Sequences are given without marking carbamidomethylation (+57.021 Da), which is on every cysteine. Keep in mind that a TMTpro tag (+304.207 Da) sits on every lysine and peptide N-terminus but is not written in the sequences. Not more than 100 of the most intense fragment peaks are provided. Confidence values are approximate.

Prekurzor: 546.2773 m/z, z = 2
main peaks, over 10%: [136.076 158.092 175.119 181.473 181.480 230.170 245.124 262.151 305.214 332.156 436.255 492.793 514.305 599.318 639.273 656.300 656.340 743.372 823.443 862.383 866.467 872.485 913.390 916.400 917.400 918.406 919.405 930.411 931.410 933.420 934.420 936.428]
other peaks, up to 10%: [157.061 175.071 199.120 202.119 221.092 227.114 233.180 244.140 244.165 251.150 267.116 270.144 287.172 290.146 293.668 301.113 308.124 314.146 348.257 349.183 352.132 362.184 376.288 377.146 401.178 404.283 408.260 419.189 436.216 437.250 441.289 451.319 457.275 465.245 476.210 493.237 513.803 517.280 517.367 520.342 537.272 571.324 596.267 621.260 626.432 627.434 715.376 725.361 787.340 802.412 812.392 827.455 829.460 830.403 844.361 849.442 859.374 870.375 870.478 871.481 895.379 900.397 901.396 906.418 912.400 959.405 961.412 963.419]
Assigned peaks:
136.076: imm(Y)
158.092: y1-17
175.119: y1
244.140: y2-18
245.124: y2-17
262.151: y2
305.214: cleaved tag
308.124: internal YGS
332.156: y3-17
349.183: y3
408.260: a1
419.189: y4-17
436.216: y4
436.255: b1
476.210: y5-17
493.237: y5
537.272: prec-18^2
571.324: a2
599.318: b2
639.273: y6-17
656.300: y6
656.340: b3
715.376: a4
725.361: b4-18
743.372: b4
802.412: a5
812.392: b5-18
830.403: b5
Possible peptides: {"MYGSSSR": "99%"}
Modified residues: only the fixed ones | Molecular formula: C39[13C]7H75N11[15N]2O15S | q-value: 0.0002 | Protein's organism: Mus musculus | Residues the ladder does not order: none

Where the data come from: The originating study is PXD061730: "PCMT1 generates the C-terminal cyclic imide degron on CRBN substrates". Organisms in this study: Homo sapiens and Mus musculus. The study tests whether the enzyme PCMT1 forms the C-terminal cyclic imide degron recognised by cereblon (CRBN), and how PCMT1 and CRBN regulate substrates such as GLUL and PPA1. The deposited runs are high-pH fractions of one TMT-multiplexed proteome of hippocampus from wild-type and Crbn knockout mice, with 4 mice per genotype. Sample conditions: run type: fraction series; material: hippocampus; tmt channels: wild type and Crbn knockout mice (4 each); fraction: 10. The protease used was trypsin. MS/MS on Orbitrap Eclipse, fragmentation by HCD.